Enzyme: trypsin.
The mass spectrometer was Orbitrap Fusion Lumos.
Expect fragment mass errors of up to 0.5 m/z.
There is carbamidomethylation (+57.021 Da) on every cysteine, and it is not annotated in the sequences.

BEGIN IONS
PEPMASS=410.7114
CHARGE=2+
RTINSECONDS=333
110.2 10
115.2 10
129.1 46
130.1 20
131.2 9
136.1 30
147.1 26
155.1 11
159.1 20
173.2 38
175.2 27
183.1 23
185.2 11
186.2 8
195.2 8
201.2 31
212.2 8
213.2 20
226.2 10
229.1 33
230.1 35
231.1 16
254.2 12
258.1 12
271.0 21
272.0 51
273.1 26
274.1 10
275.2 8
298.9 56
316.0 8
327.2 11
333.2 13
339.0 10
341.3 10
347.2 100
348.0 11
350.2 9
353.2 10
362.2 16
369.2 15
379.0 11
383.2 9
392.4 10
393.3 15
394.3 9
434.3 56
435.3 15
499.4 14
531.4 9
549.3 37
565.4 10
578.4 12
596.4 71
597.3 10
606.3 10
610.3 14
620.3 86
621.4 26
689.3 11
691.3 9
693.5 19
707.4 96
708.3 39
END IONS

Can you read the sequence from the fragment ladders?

The precursor appears at m/z 410.7114 with charge 2+; its neutral mass is 819.408 Da.

Take water plus a proton (19.018) as the start and read the y series from the C-terminus:
y1 175.2: +156.2 = R
y3 333.2: +158.0 = maybe A + S, or G + T; order not shown
y4 434.3: +101.1 = T
y5 549.3: +115.0 = D
y6 620.3: +71.0 = A
y7 707.4: +87.1 = S
Going from the last y ion to the whole peptide (MH+): 113.0 = L/I

These singly charged ions give only part of the sequence: LSADT<gap 158.0>R. L is written for L/I.

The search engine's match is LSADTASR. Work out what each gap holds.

The gap of 158.0 is AS, calculated 158.069.
The peptide's calculated mass is 819.409 Da.

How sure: 99%
Fragment annotation: 173.2 a2, 175.2 y1, 183.1 b2-H2O, 201.2 b2, 254.2 b3-H2O, 333.2 y3, 369.2 b4-H2O, 434.3 y4, 435.3 y4 isotope, 549.3 y5, 620.3 y6, 621.4 y6 isotope, 707.4 y7, 708.3 y7 isotope